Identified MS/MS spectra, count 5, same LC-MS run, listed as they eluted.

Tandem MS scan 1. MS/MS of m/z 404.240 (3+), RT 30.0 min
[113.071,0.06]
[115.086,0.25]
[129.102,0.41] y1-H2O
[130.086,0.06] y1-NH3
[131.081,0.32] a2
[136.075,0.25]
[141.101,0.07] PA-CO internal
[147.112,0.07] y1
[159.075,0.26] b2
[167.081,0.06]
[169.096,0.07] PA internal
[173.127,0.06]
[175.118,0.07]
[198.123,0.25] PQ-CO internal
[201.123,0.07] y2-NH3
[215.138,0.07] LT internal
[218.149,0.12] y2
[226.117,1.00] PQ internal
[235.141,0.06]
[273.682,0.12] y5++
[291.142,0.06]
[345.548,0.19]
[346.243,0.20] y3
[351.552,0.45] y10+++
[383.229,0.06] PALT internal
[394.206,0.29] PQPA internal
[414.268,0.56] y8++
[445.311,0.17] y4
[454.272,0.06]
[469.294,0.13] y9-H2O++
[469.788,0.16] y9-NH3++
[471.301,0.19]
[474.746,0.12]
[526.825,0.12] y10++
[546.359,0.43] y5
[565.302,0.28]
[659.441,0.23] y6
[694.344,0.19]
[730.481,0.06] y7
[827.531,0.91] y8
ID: ASPQPALTVKAK
Probability correct: 0.99

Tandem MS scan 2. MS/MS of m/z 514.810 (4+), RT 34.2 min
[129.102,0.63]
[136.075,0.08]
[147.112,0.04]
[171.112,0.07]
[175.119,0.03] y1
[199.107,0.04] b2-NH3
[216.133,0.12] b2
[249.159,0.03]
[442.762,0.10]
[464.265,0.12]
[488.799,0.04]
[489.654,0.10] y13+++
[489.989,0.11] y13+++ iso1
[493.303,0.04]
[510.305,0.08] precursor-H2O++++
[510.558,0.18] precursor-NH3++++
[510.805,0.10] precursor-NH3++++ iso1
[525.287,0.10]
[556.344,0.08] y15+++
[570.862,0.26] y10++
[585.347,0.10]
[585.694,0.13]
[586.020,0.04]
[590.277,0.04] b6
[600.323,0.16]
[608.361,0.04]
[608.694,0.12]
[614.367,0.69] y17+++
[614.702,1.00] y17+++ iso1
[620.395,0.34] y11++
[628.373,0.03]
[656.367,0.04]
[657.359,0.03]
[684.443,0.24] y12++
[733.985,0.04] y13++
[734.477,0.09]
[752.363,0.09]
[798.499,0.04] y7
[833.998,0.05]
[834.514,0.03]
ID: SKSSAEVKVTIKRTLVGPR
Probability correct: 0.90

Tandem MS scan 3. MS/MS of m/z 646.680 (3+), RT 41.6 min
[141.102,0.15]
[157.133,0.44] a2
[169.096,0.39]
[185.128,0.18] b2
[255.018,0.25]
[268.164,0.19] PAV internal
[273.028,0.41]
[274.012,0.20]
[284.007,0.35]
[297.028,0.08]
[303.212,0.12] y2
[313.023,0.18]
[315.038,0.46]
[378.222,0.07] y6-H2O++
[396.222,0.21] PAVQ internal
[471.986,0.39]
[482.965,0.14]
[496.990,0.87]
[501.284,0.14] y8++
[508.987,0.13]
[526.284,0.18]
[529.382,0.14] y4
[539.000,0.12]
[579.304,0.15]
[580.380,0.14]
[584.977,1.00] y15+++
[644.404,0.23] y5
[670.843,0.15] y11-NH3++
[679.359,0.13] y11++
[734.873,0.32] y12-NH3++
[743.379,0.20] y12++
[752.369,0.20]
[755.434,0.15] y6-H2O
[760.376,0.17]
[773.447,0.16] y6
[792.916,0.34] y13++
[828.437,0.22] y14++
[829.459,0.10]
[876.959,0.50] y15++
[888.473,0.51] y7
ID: ALPAVQQNNLDEDLIRK as its M+1 isotope
Probability correct: 0.90

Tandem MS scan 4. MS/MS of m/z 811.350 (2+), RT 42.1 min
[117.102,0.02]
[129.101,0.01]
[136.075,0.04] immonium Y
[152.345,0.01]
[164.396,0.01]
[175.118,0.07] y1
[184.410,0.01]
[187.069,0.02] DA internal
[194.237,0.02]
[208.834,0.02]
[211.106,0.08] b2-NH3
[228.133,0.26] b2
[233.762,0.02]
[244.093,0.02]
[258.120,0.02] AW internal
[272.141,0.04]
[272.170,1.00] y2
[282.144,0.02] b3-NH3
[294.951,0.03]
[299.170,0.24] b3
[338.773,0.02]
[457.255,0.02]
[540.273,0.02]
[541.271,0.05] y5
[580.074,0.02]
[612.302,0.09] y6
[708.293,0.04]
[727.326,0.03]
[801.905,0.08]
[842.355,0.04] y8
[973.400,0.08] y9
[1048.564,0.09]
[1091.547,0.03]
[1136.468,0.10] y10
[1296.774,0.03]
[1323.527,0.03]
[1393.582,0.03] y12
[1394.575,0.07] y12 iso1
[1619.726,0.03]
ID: VQAWYMDDAPGDPR as its M+1 isotope
Probability correct: 0.90

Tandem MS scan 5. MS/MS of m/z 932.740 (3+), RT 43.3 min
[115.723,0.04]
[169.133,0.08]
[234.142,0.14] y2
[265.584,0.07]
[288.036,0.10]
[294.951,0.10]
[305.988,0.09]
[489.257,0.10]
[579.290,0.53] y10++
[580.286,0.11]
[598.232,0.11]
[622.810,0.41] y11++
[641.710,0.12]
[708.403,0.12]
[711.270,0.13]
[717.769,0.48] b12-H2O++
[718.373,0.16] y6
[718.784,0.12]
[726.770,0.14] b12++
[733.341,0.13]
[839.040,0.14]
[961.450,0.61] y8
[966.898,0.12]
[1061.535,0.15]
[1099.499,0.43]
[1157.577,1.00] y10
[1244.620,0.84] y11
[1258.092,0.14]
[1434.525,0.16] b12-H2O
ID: DSGQWHYFDDNSVSPVNENQIESK as its M+1 isotope
Probability correct: 0.90

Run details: Sample: Homo sapiens. The protease used was trypsin. The fragmentation method was HCD.